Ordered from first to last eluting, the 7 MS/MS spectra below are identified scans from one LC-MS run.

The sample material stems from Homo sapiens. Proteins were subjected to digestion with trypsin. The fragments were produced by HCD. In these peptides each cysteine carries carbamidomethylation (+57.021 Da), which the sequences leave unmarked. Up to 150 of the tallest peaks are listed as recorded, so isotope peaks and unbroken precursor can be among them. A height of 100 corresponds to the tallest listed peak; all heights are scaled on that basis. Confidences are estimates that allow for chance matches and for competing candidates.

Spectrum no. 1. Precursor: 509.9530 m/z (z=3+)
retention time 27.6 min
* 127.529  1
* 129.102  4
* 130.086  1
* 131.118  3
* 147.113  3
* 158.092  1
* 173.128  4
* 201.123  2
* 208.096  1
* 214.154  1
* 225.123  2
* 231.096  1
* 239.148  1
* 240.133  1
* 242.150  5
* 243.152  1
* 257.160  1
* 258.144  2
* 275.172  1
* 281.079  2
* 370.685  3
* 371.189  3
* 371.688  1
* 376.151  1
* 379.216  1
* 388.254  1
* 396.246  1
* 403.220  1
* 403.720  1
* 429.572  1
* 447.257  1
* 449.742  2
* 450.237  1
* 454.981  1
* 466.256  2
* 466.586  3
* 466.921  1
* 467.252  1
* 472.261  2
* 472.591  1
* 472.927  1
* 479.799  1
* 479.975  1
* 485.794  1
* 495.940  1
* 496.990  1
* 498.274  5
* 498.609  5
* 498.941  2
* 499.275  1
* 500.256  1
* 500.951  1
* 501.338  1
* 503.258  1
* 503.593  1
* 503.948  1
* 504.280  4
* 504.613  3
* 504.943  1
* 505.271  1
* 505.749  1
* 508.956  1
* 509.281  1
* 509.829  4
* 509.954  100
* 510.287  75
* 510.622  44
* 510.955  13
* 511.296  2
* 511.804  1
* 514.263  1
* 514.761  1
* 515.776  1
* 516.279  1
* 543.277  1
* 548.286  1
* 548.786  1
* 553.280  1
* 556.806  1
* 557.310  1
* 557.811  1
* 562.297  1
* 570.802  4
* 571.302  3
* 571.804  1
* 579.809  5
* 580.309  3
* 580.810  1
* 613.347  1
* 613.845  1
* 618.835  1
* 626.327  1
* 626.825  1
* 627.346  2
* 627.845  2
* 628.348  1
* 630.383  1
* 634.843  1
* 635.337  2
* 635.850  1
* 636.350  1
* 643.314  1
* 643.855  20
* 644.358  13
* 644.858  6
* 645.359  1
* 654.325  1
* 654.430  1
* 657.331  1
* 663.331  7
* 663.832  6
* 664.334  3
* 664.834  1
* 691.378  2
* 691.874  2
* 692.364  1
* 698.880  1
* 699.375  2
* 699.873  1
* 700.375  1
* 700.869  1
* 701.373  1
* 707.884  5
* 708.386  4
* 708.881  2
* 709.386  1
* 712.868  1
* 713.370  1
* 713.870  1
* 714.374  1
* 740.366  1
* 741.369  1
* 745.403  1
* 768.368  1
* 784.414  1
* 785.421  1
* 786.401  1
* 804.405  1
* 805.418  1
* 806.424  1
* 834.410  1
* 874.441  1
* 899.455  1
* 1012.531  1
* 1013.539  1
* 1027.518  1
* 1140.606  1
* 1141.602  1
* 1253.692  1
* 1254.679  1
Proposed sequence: LQKQREDELIQK
Reliability: firm
Fragment ions: 509.95 precursor^3, 510.29 precursor^3+i, 510.62 precursor^3+2i, 643.86 y10^2, 510.96 precursor^3+3i, 644.36 y10^2+i, 644.86 y10^2+2i, 707.88 y11^2, 242.15 b2, 579.81 y9^2, 504.28 precursor-17^3, 708.39 y11^2+i, 570.80 b9^2, 129.10 y1-18, 571.30 b9^2+i, 580.31 y9^2+i, 147.11 y1, 504.61 precursor-17^3+i, 627.35 b10^2, 627.85 b10^2+i, 472.26 y11^3, 691.87 b11^2+i, 691.38 b11^2, 258.14 y2-17, 449.74 b7^2, 225.12 b2-17, 699.38 y11-17^2, 635.34 y10-17^2, 504.94 precursor-17^3+2i, 472.59 y11^3+i, 275.17 y2, 130.09 y1-17, 514.26 b8^2, 699.87 y11-17^2+i, 645.36 y10^2+3i, 571.80 b9^2+2i, 1140.61 b9, 1012.53 y8-18, 634.84 y10-18^2, 613.35 y5-17, 257.16 y2-18, 700.38 y11-17^2+2i, 628.35 b10^2+2i, 630.38 y5, 580.81 y9^2+2i, 1141.60 b9+i, 515.78 y8^2, 503.95 precursor-18^3, 472.93 y11^3+2i, 1013.54 y8-18+i, 243.15 b2+i, 562.30 b9-17^2, 429.57 y10^3, 516.28 y8^2+i, 514.76 b8^2+i, 501.34 y4, 388.25 y3, 1253.69 b10, 618.84 b10-17^2, 1027.52 b8, 698.88 y11-18^2, 745.40 y6, 505.75 b8-17^2, 874.44 y7, 214.15 a2

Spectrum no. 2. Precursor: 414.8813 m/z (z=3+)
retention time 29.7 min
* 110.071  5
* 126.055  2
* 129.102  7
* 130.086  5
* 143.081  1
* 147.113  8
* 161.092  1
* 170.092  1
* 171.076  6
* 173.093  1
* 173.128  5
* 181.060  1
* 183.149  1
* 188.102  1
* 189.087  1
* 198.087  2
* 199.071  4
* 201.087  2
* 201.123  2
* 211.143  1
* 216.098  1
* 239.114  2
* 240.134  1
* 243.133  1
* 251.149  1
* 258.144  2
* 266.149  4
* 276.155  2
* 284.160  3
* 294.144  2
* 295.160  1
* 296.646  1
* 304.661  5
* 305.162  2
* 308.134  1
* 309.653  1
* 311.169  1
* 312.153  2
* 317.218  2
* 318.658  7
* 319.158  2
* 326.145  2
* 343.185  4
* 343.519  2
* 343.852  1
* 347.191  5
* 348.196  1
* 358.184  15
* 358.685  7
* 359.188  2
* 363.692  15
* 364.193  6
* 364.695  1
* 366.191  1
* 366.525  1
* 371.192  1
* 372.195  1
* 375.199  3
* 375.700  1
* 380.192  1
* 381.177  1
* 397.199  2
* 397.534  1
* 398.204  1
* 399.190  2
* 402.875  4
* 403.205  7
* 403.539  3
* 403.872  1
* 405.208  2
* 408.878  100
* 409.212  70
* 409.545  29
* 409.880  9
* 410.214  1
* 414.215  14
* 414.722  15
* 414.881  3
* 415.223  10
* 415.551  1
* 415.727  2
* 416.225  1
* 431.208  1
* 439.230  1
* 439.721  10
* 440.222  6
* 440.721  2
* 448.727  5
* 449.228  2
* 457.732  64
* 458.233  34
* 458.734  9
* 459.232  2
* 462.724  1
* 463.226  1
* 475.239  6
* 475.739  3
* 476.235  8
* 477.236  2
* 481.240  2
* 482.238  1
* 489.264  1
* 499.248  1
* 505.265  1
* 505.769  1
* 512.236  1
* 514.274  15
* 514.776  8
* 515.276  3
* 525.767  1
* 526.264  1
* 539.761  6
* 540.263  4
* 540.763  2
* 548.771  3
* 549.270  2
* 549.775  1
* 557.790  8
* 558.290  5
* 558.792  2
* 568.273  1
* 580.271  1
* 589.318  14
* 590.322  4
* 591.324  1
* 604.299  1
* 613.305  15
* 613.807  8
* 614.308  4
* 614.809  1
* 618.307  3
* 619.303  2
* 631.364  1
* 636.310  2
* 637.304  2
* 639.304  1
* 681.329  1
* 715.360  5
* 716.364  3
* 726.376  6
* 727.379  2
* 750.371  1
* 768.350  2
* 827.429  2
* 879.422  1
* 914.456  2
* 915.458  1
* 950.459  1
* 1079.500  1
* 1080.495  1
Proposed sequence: QSLSTHLEAEK
Reliability: firm
Fragment ions: 408.88 precursor-18^3, 409.21 precursor-18^3+i, 457.73 y8^2, 458.23 y8^2+i, 409.55 precursor-18^3+2i, 363.69 y6^2, 514.27 y9^2, 589.32 y5, 439.72 b8-18^2, 409.88 precursor-18^3+3i, 458.73 y8^2+2i, 147.11 y1, 557.79 y10^2, 514.78 y9^2+i, 476.24 y4, 318.66 b6-18^2, 129.10 y1-18, 364.19 y6^2+i, 440.22 b8-18^2+i, 726.38 y6, 539.76 b10-18^2, 171.08 int ST-18, 475.24 b9-18^2, 347.19 y3, 130.09 y1-17, 110.07 Imm-H, 173.13 int SL-28, 558.29 y10^2+i, 448.73 b8^2, 343.19 y9^3, 540.26 b10-18^2+i, 199.07 b2-17, 590.32 y5+i, 414.88 precursor^3, 515.28 y9^2+2i, 548.77 b10^2, 475.74 b9-18^2+i, 375.20 b7-18^2, 459.23 y8^2+3i, 201.12 int SL, 481.24 int THLE, 440.72 b8-18^2+2i, 343.52 y9^3+i, 449.23 b8^2+i, 319.16 b6-18^2+i, 198.09 b2-18, 914.46 y8, 727.38 y6+i, 549.27 b10^2+i, 540.76 b10-18^2+2i, 312.15 b3-17, 558.79 y10^2+2i, 636.31 b6-18, 326.15 int STH, 201.09 int EA, 276.16 y2, 477.24 y4+i, 827.43 y7, 405.21 y7-18^2, 258.14 y2-18, 399.19 b4-17, 239.11 int TH, 216.10 b2, 364.70 y6^2+2i, 188.10 a2, 915.46 y8+i, 311.17 b3-18, 375.70 b7-18^2+i, 505.27 y9-18^2, 499.25 b5-18, 950.46 b9-17, 1079.50 b10-17, 189.09 int ST, 173.09 int EA-28, 439.23 int LSTH, 161.09 int ST-28, 505.77 y9-18^2+i, 243.13 int LE, 372.20 y10^3, 591.32 y5+2i, 879.42 b8-17, 251.15 int HL, 750.37 b7-17, 380.19 int HLE, 549.78 b10^2+2i, 348.20 y3+i, 308.13 int STH-18, 1080.50 b10-17+i, 295.16 y5^2, 343.85 y9^3+2i

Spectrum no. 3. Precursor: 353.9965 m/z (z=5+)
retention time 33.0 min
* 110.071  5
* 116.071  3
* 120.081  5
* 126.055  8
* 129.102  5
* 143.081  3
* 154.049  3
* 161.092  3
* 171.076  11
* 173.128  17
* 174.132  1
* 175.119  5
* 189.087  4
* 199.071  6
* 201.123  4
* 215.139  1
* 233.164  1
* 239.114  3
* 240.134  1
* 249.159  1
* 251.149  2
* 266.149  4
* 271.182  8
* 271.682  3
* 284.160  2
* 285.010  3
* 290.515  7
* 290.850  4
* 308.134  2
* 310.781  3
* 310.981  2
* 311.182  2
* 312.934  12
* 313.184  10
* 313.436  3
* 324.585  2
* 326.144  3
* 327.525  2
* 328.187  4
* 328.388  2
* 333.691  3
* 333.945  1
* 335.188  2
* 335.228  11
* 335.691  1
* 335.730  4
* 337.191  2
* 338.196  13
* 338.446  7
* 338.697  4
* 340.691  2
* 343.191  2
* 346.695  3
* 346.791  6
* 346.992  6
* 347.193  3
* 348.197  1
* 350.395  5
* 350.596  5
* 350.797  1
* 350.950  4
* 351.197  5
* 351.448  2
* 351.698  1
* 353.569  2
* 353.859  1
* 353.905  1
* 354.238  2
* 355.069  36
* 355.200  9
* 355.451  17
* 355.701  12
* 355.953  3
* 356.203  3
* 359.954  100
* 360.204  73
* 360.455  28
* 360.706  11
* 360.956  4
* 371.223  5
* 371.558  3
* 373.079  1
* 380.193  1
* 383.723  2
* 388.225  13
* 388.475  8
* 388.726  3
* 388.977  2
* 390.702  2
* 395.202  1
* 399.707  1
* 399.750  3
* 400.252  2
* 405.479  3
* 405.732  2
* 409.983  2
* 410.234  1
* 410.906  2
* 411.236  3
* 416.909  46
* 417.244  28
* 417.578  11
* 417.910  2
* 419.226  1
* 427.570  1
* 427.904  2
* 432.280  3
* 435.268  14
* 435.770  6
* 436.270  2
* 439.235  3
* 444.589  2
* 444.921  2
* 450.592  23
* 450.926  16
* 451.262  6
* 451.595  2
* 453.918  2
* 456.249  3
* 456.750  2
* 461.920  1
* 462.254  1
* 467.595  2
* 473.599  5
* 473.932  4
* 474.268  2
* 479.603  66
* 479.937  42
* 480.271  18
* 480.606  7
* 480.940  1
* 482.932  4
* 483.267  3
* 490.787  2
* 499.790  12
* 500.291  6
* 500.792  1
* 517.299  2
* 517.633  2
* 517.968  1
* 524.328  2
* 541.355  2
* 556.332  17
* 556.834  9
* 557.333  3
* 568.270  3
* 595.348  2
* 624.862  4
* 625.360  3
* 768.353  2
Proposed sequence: Q(deam)SLSTHLEAEKPLRR
Reliability: firm
Fragment ions: 479.60 y12^3, 416.91 y10^3, 479.94 y12^3+i, 417.24 y10^3+i, 450.59 y11^3, 480.27 y12^3+2i, 556.33 y9^2, 450.93 y11^3+i, 435.27 y7^2, 499.79 y8^2, 417.58 y10^3+2i, 335.23 y5^2, 556.83 y9^2+i, 271.18 y4^2, 290.52 y7^3, 480.61 y12^3+3i, 435.77 y7^2+i, 500.29 y8^2+i, 451.26 y11^3+2i, 199.07 b2-18, 350.60 precursor-18^5+i, 371.22 y9^3, 350.40 precursor-18^5, 175.12 y1, 110.07 Imm-H, 624.86 y10^2, 189.09 a2, 328.19 y14^5, 335.73 y5^2+i, 290.85 y7^3+i, 326.14 int STH, 310.78 y13^5, 557.33 y9^2+2i, 625.36 y10^2+i, 399.75 y6^2, 271.68 y4^2+i, 371.56 y9^3+i, 310.98 y13^5+i, 417.91 y10^3+3i, 517.63 y13^3+i, 490.79 y8-18^2, 517.30 y13^3, 328.39 y14^5+i, 311.18 y13^5+2i, 400.25 y6^2+i, 541.36 y4, 451.60 y11^3+3i, 308.13 int STH-18, 436.27 y7^2+2i, 524.33 y4-17, 500.79 y8^2+2i, 517.97 y13^3+2i, 350.80 precursor-18^5+2i, 380.19 int HLE

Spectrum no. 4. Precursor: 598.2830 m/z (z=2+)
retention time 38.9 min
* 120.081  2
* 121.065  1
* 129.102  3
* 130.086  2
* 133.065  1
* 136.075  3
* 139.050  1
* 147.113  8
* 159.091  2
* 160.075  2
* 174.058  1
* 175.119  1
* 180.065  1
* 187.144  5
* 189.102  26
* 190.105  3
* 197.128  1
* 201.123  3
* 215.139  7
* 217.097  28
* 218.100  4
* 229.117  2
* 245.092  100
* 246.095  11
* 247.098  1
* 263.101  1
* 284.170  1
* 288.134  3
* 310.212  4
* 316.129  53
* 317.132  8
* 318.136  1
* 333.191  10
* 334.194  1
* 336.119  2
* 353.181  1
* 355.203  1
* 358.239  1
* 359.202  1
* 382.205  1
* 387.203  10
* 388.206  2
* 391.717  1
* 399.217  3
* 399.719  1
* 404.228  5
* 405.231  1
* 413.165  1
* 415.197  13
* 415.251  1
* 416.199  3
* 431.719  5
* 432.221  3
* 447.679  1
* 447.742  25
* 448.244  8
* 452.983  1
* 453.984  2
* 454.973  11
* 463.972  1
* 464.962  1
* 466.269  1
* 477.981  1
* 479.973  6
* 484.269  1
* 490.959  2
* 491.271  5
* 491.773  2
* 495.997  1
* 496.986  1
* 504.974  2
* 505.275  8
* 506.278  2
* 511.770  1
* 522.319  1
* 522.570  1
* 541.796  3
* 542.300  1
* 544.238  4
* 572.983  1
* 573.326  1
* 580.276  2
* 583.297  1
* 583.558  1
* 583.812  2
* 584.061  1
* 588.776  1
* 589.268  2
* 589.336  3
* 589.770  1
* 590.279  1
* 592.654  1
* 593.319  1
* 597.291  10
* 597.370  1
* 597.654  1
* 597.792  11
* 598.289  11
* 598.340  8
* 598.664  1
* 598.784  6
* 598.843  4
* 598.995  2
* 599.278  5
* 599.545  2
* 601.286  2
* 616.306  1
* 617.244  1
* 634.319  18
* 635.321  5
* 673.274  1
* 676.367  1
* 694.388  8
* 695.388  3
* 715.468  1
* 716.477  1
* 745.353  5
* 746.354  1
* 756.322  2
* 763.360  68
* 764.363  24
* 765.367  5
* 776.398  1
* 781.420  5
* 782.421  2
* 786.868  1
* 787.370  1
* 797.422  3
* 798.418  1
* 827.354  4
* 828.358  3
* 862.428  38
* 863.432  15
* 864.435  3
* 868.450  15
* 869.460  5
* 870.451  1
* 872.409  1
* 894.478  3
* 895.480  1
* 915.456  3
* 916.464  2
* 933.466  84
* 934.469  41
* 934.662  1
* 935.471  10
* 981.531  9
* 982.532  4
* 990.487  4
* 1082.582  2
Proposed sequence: (ac)-YGAVEETAWK
Reliability: firm
Fragment ions: 245.09 b2-18, 933.47 y8, 763.36 y6, 316.13 b3-18, 934.47 y8+i, 862.43 y7, 764.36 y6+i, 634.32 y5, 863.43 y7+i, 415.20 b4-18, 246.10 b2-18+i, 387.20 y3-17, 935.47 y8+2i, 333.19 y2, 317.13 b3-18+i, 147.11 y1, 505.28 y4, 635.32 y5+i, 765.37 y6+2i, 745.35 y6-18, 431.72 y7^2, 404.23 y3, 544.24 b5-18, 990.49 y9, 864.44 y7+2i, 129.10 y1-18, 432.22 y7^2+i, 136.08 Imm-Y, 416.20 b4-18+i, 915.46 y8-18, 201.12 int VE-28, 506.28 y4+i, 229.12 int VE, 130.09 y1-17, 916.46 y8-18+i, 159.09 Imm-W, 388.21 y3-17+i, 263.10 b2, 334.19 y2+i, 616.31 y5-18, 746.35 y6-18+i, 405.23 y3+i, 247.10 b2-18+2i, 318.14 b3-18+2i

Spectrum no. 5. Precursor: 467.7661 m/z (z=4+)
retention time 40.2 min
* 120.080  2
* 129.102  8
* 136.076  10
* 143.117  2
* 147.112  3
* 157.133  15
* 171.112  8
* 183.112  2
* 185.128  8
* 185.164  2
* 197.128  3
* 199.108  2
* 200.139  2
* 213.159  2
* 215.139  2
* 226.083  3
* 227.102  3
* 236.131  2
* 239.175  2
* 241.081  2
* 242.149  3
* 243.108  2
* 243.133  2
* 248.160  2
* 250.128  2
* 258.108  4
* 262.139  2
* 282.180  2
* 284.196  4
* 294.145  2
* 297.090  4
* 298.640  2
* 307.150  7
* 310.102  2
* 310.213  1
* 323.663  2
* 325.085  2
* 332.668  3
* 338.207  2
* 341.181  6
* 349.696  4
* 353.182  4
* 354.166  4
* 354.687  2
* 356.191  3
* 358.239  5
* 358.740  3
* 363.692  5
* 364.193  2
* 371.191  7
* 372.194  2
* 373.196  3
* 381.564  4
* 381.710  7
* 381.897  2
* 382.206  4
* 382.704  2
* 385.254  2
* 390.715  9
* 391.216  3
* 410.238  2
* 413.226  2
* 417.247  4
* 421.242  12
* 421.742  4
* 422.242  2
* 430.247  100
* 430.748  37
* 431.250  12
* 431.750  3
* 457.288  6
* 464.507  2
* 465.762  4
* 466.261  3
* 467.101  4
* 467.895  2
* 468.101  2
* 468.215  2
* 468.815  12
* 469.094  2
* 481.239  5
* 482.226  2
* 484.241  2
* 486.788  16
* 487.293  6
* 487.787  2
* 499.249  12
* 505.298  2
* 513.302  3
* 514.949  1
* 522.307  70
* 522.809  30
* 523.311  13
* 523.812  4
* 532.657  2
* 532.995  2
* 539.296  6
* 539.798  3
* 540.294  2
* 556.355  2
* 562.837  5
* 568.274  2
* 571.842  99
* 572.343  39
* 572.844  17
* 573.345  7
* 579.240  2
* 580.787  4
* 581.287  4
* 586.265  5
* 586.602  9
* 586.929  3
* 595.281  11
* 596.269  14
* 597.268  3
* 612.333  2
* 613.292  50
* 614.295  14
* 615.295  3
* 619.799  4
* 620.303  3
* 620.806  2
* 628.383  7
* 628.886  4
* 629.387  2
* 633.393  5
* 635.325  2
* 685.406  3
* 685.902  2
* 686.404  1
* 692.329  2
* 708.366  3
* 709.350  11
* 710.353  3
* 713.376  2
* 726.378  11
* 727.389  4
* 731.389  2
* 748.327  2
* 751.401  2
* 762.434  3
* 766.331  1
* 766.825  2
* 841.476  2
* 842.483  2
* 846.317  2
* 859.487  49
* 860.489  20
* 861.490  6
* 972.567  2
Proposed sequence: QELQNLVAIPEKEKTK
Reliability: firm
Fragment ions: 430.25 y7^2, 571.84 y10^2, 522.31 y9^2, 613.29 b5, 859.49 y7, 572.34 y10^2+i, 430.75 y7^2+i, 522.81 y9^2+i, 860.49 y7+i, 572.84 y10^2+2i, 486.79 y8^2, 157.13 int AI-28, 596.27 b5-17, 614.30 b5+i, 523.31 y9^2+2i, 499.25 b4, 431.25 y7^2+2i, 421.24 y7-18^2, 726.38 b6, 595.28 b5-18, 709.35 b6-17, 171.11 int VA, 129.10 y1-18, 185.13 int AI, 371.19 b3, 628.38 y11^2, 573.35 y10^2+3i, 487.29 y8^2+i, 861.49 y7+2i, 562.84 y10-18^2, 481.24 b4-18, 633.39 y5, 284.20 int LVA, 258.11 b2, 628.89 y11^2+i, 421.74 y7-18^2+i, 381.56 y10^3, 523.81 y9^2+3i, 354.17 b3-17, 353.18 b3-18, 710.35 b6-17+i, 708.37 b6-18, 356.19 int LQN, 615.30 b5+2i, 685.41 y12^2, 597.27 b5-17+i, 513.30 y9-18^2, 762.43 y6, 242.15 int LQ, 147.11 y1, 431.75 y7^2+3i, 227.10 int PE, 185.16 int LV-28, 241.08 b2-17, 482.23 b4-17, 841.48 y7-18, 282.18 int AIP, 612.33 int PEKEK, 972.57 y8, 243.13 int EL, 243.11 int QN, 505.30 y4, 248.16 y2, 215.14 int EL-28, 422.24 y7-18^2+2i, 484.24 int PEKE, 713.38 int PEKEKT, 213.16 int LV, 381.90 y10^3+i, 143.12 int VA-28, 685.90 y12^2+i, 842.48 y7-18+i, 372.19 b3+i, 629.39 y11^2+2i, 199.11 int PE-28, 686.40 y12^2+2i

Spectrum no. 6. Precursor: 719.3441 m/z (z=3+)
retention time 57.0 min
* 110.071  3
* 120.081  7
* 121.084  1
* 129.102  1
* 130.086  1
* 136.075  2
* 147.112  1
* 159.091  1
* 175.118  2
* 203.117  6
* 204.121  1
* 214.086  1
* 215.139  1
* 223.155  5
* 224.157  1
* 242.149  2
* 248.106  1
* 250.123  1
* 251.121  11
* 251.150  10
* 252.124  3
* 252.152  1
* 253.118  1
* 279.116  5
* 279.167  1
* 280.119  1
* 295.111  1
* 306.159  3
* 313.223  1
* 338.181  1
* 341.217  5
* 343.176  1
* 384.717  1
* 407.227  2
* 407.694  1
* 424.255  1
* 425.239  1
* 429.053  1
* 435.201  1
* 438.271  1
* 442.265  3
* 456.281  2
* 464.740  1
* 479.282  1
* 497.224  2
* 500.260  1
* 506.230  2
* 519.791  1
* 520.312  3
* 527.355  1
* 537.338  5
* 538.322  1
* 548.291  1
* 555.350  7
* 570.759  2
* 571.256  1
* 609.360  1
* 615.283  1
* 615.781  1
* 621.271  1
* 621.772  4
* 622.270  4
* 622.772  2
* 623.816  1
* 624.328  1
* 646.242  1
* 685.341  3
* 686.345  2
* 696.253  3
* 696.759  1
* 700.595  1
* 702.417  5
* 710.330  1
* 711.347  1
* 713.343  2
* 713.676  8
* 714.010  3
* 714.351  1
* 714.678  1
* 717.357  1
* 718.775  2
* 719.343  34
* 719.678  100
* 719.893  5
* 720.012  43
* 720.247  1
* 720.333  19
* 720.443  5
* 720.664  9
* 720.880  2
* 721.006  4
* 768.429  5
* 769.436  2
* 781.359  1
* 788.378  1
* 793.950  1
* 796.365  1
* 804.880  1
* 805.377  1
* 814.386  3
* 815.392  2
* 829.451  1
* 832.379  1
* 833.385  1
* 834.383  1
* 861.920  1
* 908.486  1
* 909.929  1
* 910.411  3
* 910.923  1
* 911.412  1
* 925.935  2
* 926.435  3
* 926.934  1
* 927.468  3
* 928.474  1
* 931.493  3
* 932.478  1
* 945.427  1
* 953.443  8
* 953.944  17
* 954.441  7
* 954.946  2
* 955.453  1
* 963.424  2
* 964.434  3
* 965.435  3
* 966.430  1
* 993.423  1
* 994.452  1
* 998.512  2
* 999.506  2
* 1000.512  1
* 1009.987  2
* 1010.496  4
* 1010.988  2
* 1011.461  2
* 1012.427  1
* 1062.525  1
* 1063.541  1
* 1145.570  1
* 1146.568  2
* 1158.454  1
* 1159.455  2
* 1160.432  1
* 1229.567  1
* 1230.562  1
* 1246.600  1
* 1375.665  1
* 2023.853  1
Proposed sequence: HLSGWEAETFALEHLEMR
Reliability: firm
Fragment ions: 719.34 precursor^3, 953.94 y16^2+i, 251.15 b2, 953.44 y16^2, 713.68 precursor-17^3, 954.44 y16^2+2i, 120.08 Imm-F, 223.16 a2, 1010.50 y17^2+i, 110.07 Imm-H, 910.41 b8, 814.39 y6, 306.16 y2, 685.34 y5, 927.47 y7, 926.44 b16^2+i, 714.01 precursor-17^3+i, 954.95 y16^2+3i, 998.51 y8, 713.34 precursor-18^3, 925.94 b16^2, 570.76 b10-18^2, 686.35 y5+i, 1011.46 b9, 1009.99 y17^2, 506.23 b9^2, 1146.57 y9+i, 497.22 b9-18^2, 175.12 y1, 815.39 y6+i, 714.35 precursor-17^3+2i, 911.41 b8+i, 252.15 b2+i, 781.36 b7, 1145.57 y9, 928.47 y7+i, 343.18 y5^2, 159.09 Imm-W, 548.29 y4, 926.93 b16^2+2i, 623.82 y10^2, 788.38 y13^2, 909.93 y15^2, 571.26 b10-18^2+i, 710.33 b6, 435.20 y3, 615.78 b11^2+i, 1230.56 b11+i, 615.28 b11^2, 1229.57 b11, 805.38 b14^2+i, 338.18 b3, 1375.67 y11, 121.08 Imm-F+i, 796.37 y6-18, 224.16 a2+i, 407.69 y6^2, 804.88 b14^2

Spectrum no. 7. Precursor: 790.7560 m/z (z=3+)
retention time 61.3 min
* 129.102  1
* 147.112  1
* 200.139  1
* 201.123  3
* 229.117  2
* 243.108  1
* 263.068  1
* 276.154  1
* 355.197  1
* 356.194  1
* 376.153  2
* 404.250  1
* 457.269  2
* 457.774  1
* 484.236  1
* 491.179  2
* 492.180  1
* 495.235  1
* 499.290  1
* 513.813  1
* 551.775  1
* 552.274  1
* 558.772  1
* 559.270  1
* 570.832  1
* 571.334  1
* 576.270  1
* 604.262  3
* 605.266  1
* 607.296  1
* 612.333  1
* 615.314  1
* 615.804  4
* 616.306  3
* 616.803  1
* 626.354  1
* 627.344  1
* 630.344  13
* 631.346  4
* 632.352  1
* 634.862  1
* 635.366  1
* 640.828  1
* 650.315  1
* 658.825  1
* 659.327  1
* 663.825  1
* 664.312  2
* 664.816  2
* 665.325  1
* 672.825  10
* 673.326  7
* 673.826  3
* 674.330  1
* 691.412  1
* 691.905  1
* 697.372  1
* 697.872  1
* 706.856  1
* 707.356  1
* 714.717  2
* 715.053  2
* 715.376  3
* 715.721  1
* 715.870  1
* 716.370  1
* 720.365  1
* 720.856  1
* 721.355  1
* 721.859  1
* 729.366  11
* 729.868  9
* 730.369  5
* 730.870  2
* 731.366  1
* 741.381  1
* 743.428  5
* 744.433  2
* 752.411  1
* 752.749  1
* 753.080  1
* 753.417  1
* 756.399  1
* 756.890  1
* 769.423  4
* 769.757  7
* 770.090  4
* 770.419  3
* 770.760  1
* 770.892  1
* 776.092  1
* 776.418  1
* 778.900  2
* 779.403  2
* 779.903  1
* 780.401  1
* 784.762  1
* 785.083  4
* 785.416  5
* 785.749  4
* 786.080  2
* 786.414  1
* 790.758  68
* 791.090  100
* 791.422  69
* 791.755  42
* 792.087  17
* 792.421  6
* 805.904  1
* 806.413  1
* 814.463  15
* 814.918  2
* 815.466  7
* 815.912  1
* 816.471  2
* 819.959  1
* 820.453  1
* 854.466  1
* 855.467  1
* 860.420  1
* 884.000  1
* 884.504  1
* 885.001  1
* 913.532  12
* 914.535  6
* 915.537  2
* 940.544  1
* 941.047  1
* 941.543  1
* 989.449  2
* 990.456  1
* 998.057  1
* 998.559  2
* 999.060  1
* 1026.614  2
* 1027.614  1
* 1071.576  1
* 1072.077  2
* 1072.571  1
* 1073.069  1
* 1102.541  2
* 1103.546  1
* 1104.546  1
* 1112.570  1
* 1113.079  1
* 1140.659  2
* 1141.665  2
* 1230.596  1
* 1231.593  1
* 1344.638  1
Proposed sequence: DIM(ox)DLKQELQNLVAIPEKEK
Reliability: firm
Fragment ions: 791.09 precursor^3+i, 791.42 precursor^3+2i, 790.76 precursor^3, 791.76 precursor^3+3i, 814.46 y7, 630.34 y5, 913.53 y8, 729.37 b12^2, 672.83 b11^2, 729.87 b12^2+i, 673.33 b11^2+i, 815.47 y7+i, 769.76 precursor-64^3+i, 914.54 y8+i, 785.42 precursor-17^3+i, 730.37 b12^2+2i, 743.43 y6, 631.35 y5+i, 769.42 precursor-64^3, 785.08 precursor-17^3, 770.09 precursor-64^3+2i, 785.75 precursor-17^3+2i, 615.80 b10^2, 673.83 b11^2+2i, 604.26 b5, 201.12 a2, 770.42 precursor-64^3+3i, 616.31 b10^2+i, 779.40 b13^2+i, 1140.66 y10, 491.18 b4, 376.15 b3, 786.08 precursor-17^3+3i, 778.90 b13^2, 1102.54 b9, 915.54 y8+2i, 664.31 b11-17^2, 715.05 y18^3+i, 989.45 b8, 730.87 b12^2+3i, 744.43 y6+i, 714.72 y18^3, 1141.67 y10+i, 457.27 y8^2, 1026.61 y9, 664.82 b11-17^2+i, 229.12 b2, 1072.08 y18^2+i, 816.47 y7+2i, 998.56 y17^2+i, 940.54 y16^2, 941.05 y16^2+i, 1103.55 b9+i, 404.25 y3, 884.00 y15^2, 884.50 y15^2+i, 129.10 y1-18, 570.83 y10^2, 779.90 b13^2+2i, 721.36 b12-17^2+i, 720.86 b12-17^2, 998.06 y17^2, 616.80 b10^2+2i, 551.78 b9^2, 999.06 y17^2+2i, 571.33 y10^2+i, 243.11 int QN, 355.20 int PEK, 634.86 y11^2, 752.75 y19^3+i, 1230.60 b10, 1071.58 y18^2, 674.33 b11^2+3i, 356.19 int LQN, 941.54 y16^2+2i, 605.27 b5+i, 990.46 b8+i, 1027.61 y9+i, 635.37 y11^2+i, 632.35 y5+2i, 752.41 y19^3, 513.81 y9^2, 1072.57 y18^2+2i, 457.77 y8^2+i, 576.27 a5, 552.27 b9^2+i, 753.08 y19^3+2i, 885.00 y15^2+2i, 1113.08 b19^2+i, 721.86 b12-17^2+2i, 1231.59 b10+i, 263.07 int M(ox)D, 147.11 y1, 495.24 b8^2, 484.24 int PEKE, 1344.64 b11, 819.96 y14^2, 820.45 y14^2+i, 663.83 b11-18^2, 492.18 b4+i, 626.35 y11-17^2, 612.33 y5-18, 1104.55 b9+2i, 753.42 y19^3+3i, 780.40 b13^2+3i, 1073.07 y18^2+3i, 720.37 b12-18^2, 1112.57 b19^2, 860.42 b7, 805.90 b14-17^2, 276.15 y2, 806.41 b14-17^2+i, 607.30 b10-17^2